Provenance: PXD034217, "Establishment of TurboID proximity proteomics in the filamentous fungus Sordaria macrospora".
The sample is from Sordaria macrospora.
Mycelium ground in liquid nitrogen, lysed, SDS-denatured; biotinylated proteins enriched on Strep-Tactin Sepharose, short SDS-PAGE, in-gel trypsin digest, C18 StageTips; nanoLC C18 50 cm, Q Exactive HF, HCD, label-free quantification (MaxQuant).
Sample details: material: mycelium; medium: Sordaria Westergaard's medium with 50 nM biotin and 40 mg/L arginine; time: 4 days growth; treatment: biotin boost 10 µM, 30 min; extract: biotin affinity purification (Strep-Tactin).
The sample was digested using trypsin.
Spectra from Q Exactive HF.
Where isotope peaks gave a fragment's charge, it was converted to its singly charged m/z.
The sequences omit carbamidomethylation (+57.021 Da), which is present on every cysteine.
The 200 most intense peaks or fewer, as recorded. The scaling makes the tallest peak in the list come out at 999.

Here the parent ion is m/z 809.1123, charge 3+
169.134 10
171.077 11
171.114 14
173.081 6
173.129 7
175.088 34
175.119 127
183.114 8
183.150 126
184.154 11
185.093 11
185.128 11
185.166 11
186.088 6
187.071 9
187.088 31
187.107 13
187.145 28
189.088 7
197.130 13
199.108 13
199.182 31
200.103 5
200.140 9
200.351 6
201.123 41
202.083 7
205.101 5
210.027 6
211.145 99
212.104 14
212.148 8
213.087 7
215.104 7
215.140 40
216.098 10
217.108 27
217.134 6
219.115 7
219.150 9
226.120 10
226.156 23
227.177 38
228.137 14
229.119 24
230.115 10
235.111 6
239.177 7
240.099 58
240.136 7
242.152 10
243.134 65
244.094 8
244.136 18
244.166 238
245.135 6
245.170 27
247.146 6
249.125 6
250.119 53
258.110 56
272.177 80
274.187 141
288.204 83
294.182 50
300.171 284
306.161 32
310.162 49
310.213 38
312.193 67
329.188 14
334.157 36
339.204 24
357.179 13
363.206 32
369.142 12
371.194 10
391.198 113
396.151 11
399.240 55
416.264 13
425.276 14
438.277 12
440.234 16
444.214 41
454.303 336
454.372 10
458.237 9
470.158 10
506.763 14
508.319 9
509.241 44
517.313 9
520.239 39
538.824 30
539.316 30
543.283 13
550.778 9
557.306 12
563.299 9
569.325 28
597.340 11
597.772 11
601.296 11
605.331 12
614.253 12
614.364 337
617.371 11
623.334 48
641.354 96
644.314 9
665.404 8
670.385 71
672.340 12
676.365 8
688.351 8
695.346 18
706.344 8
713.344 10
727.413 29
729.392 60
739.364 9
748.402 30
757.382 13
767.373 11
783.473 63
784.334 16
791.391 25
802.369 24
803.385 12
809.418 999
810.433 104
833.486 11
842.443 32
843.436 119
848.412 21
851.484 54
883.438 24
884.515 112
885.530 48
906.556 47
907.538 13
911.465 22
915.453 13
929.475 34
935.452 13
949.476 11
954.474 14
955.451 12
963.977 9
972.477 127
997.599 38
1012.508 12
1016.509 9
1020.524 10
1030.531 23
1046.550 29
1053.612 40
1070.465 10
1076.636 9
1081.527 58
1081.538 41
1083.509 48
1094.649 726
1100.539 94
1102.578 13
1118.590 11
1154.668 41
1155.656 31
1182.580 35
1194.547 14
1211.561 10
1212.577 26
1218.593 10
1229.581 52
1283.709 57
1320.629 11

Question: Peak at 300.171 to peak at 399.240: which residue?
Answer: Measured gap 99.069 versus residue mass 99.068: a match to valine (V).

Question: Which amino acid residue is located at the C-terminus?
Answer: Lysine [K].

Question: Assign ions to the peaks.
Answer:
- y2 +PK, 244.166
- y4 +PL, 454.303
- y5 +D, 569.325
- y6 +T, 670.385
- y7 +L, 783.473
- y8 +T, 884.515
- y9 +L, 997.599
- y10 +P, 1094.649
- y20(3+), 676.365
- b2 +LW, 300.171
- b3 +V, 399.240
- b5 +SA, 557.306
- b7 +GL, 727.413
- b8 +D, 842.443
- b9 +S, 929.475
- b10 +T, 1030.531
- b12 +ST, 1218.593
- y2-H2O, 226.156
- y10-H2O, 1076.636
- y10-H2O(2+), 538.824
- y10-NH3(2+), 539.316
- b9-H2O, 911.465
- b10-H2O, 1012.508
- a2, 272.177
- int(SAG), 216.098
- int(AGL), 242.152
- int(TIP-H2O), 294.182
- int(TIP), 312.193
- int(AGLD), 357.179
- int(TIPL), 425.276
- int(PLTLTD), 641.354
- y2 M+1, 245.170

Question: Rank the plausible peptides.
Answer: LWVSAGLDSTSTIPLTLTDPLPK (high, 99%)